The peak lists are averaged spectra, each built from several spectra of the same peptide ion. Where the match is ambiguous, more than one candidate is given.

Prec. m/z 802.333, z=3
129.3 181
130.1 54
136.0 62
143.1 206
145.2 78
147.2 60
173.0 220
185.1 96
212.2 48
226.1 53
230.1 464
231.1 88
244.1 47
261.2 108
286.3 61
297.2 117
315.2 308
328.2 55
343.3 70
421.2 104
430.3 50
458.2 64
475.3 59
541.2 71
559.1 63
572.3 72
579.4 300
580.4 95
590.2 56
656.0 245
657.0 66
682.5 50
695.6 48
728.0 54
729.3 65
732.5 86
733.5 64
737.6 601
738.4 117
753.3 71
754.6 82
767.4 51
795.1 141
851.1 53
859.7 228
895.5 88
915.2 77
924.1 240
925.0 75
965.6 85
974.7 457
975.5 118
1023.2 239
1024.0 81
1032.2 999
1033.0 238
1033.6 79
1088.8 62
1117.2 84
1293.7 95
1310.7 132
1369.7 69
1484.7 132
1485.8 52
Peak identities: 1032.2 = y17(2+), 737.6 = y12(2+), 230.1 = b3, 974.7 = y16(2+), 315.2 = a4, 579.4 = y5, 656.0 = y11(2+), 924.1 = y15(2+), 859.7 = y14(2+), 173.0 = b2, 795.1 = y13(2+), 1310.7 = y11, 261.2 = y2, 421.2 = y3, 1293.7 = y11-NH3, 580.4 = y5 13C, 965.6 = y16-H2O(2+), 1117.2 = y19(2+), 145.2 = a2, 541.2 = b6-H2O, 343.3 = b4, 458.2 = b5, 559.1 = b6, 136.0 = imm(Y), 147.2 = y1, 430.3 = a5, 212.2 = b3-H2O, 244.1 = y2-NH3
Possible identities:
#1 N[+0.9840]GGIDTEEDYPYREADGTC[+57.0215]NK (0.99)
Modifications: deamidation on N1 and carbamidomethylation on C19
Elemental formula: C98H145N27O42S
Calculated mass: 2403.9761 Da
Matched intensity: 63%
Bonds covered: 13 of 20

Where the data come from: The sample was taken from Zea mays. The peptide ions were fragmented by HCD. The fragment scans are low resolution (about ±0.5 m/z).